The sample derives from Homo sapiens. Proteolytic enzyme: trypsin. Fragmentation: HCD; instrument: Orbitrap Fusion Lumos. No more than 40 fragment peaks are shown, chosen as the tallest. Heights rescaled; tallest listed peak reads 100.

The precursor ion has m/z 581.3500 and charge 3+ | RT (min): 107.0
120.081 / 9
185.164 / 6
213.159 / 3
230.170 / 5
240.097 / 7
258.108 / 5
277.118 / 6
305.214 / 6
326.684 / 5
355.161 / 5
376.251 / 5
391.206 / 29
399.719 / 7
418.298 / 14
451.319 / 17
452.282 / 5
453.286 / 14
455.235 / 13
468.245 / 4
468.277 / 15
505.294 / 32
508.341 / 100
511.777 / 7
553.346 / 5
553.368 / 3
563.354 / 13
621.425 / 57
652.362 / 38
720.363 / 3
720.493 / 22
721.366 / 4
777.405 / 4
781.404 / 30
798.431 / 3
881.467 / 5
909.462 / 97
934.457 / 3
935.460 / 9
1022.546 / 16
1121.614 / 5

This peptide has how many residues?
10 residues long.

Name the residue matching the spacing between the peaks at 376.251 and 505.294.
The residue mass of glutamate (E) is 129.043, which matches the gap of 129.043.

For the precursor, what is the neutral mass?
1741.028 Da; that is (m/z − 1.00728) times 3.

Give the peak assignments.
451.319: y1+ +K[TMTpro]
508.341: y2+ +G
621.425: y3+ +L
720.493: y4+ +V
376.251: b1+ +[TMTpro]-A
505.294: b2+ +E
652.362: b3+ +F
781.404: b4+ +E
909.462: b5+ +Q
1022.546: b6+ +I
1121.614: b7+ +V
881.467: a5+
185.164: int(IV-CO)
213.159: int(IV)
240.097: int(EQ-H2O)
258.108: int(EQ)
277.118: int(EF)
120.081: immonium F
305.214: whole tag

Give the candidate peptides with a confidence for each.
[TMTpro]-AEFEQIVLGK[TMTpro], 99%

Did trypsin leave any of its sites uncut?
Zero missed sites.

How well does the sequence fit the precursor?
Calc. m/z 581.3496, error +0.6 ppm.